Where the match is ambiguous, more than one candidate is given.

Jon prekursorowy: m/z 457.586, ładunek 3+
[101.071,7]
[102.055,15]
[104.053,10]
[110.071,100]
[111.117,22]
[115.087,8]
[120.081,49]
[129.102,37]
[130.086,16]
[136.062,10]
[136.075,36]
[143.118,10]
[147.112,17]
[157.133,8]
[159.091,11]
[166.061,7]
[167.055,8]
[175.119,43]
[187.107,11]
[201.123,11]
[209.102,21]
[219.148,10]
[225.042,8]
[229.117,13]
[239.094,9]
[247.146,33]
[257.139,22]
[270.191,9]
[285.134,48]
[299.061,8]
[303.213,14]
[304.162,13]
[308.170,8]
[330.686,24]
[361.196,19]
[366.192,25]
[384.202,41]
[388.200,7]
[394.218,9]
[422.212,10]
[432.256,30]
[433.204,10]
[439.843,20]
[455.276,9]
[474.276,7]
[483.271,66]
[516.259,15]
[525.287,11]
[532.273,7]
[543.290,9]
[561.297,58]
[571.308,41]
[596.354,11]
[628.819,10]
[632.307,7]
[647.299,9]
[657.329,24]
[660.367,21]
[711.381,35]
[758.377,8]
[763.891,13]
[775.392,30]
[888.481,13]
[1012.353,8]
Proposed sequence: HFVVLDVEERK - 99%
PTMs: none
Theoretical neutral mass: 1369.7354 Da
Bonds covered: 9 of 10
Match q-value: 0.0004
Protein: Glycine--tRNA ligase beta subunit (glyS, A0A0H3C804)
Location: 200-210
Taxon: Caulobacter vibrioides
Observed mass: 1369.736 Da
Order not shown by the fragments: H1-F2
Identified fragments:
102.055	imm(E)
110.071	imm(H)
120.081	imm(F)
129.102	y1-H2O
130.086	y1-NH3
147.112	y1
201.123	int(LD-CO)
219.148	int(FV-CO)
229.117	int(LD)
247.146	int(FV)
257.139	a2
285.134	b2
303.213	y2
330.686	y5²⁺
366.192	b3-H2O
384.202	b3
388.200	y6²⁺
432.256	y3
455.276	a4
483.271	b4
543.290	y4-H2O
561.297	y4
596.354	b5
660.367	y5
711.381	b6
775.392	y6
888.481	y7

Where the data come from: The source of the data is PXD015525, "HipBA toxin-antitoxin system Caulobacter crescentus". Origin (species): Caulobacter vibrioides NA1000. Recorded for this sample: strain: NA1000; material: cells; genotype: wild type; time: exponential phase; medium: PYE; extract: SCX fraction, IMAC phosphopeptide enrichment. enzyme=trypsin. Tandem mass spectra were obtained on Q Exactive by means of HCD fragmentation.